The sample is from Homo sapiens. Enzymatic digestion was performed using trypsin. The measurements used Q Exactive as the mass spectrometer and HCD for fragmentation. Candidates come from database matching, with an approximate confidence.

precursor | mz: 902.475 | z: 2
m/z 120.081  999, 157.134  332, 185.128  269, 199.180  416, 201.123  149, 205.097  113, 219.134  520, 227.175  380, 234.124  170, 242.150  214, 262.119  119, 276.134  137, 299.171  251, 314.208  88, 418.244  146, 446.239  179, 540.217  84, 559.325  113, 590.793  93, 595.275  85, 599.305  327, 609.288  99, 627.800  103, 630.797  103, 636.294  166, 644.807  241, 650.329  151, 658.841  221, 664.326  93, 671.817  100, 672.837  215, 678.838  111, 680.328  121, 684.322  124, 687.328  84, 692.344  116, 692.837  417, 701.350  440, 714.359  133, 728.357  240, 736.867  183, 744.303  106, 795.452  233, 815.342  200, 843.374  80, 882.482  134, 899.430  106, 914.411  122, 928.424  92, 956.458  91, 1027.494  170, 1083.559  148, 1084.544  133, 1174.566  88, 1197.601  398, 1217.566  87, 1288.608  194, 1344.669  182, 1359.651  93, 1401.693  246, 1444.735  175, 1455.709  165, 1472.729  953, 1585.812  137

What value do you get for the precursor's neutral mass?
By the relation M = (m/z − 1.00728) × 2, M is 1802.935 Da.

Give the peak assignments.
120.08 imm(F)
157.13 a2
185.13 b2
199.18 int(IL-CO)
201.12 y2-H2O
205.10 int(FG)
219.13 y2
227.18 int(IL)
234.12 int(NF-CO)
242.15 int(GAI)
262.12 int(NF)
276.13 int(FGA)
299.17 b3
314.21 y3-H2O
418.24 a4
446.24 b4
559.33 b5
590.79 b11-NH3^2
599.31 b11^2
664.33 b12-NH3^2
672.84 b12^2
692.34 b13-H2O^2
692.84 b13-NH3^2
701.35 b13^2
728.36 b14-NH3^2
736.87 b14^2
795.45 b7
882.48 b8
1083.56 b10
1197.60 b11
1344.67 b12
1401.69 b13
1444.74 a14
1455.71 b14-NH3
1472.73 b14
1585.81 b15

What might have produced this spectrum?
LANFLVHSSNNFGAILS
Probability correct: 0.99

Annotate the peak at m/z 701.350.
The ion b13^2 accounts for m/z 701.350: the first 13 residues (LANFLVHSSNNFG), charge 2+.

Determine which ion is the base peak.
The peak at m/z 120.081 is the ion imm(F), which here means the immonium ion of phenylalanine.